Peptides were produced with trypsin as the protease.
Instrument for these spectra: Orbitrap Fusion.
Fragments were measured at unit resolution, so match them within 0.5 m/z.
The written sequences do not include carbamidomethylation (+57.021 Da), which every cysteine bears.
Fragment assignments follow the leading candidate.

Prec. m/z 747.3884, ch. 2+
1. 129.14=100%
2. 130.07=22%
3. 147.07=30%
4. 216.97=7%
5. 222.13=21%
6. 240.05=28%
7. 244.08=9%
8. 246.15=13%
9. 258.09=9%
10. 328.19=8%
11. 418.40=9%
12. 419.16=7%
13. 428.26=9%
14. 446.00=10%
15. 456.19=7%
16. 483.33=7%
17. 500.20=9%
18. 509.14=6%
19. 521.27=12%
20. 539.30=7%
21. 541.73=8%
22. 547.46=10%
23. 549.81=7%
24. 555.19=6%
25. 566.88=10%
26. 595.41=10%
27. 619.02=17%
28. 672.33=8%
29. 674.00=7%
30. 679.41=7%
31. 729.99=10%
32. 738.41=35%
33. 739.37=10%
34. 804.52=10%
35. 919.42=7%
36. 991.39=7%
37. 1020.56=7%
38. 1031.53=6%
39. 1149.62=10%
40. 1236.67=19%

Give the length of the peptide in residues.
It has 13 residues.

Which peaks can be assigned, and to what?
ion	m/z
y1	147.07
y2	246.15
y5	547.46
y7	804.52
y9	1020.56
y10	1149.62
y11	1236.67
y11++	619.02
b2	258.09
y1-H2O	129.14
y4-H2O	428.26
y12-H2O++	674.00
b2-H2O	240.05
b3-NH3	328.19
b4-H2O	456.19
b6-H2O	672.33
b9-NH3	1031.53
parent-H2O++	738.41

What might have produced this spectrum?
EKSETDKETSLVK
Probability: 98%

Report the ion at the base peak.
Peak m/z 129.14 -> y1-H2O: the last residue (K), charge 1+ after loss of water.